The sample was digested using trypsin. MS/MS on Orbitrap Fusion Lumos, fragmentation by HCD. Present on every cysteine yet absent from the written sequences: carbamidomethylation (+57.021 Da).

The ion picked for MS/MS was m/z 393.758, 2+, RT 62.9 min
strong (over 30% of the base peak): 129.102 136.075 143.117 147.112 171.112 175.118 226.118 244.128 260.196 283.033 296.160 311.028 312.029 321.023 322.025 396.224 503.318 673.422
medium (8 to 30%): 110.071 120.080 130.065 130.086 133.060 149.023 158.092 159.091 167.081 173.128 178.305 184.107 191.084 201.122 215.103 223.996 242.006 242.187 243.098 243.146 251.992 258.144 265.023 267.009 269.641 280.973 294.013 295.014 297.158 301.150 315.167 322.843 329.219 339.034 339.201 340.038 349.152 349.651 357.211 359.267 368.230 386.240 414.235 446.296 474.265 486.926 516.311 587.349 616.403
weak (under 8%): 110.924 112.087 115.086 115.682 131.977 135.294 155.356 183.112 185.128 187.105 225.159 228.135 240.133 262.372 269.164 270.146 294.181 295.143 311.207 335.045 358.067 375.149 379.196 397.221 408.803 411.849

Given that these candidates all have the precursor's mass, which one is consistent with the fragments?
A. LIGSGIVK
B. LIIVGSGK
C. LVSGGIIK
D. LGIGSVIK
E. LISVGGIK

D - LGIGSVIK.

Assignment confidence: 0.99
Labelled peaks: 129.102 = y1-18, 130.086 = y1-17, 143.117 = a2, 147.112 = y1, 171.112 = b2, 226.118 = int(GSV-18), 228.135 = int(GIG), 240.133 = int(IGS-18), 242.187 = y2-18, 244.128 = int(GSV), 258.144 = int(IGS), 260.196 = y2, 315.167 = int(GIGS), 357.211 = int(IGSV), 359.267 = y3, 446.296 = y4, 503.318 = y5, 616.403 = y6, 673.422 = y7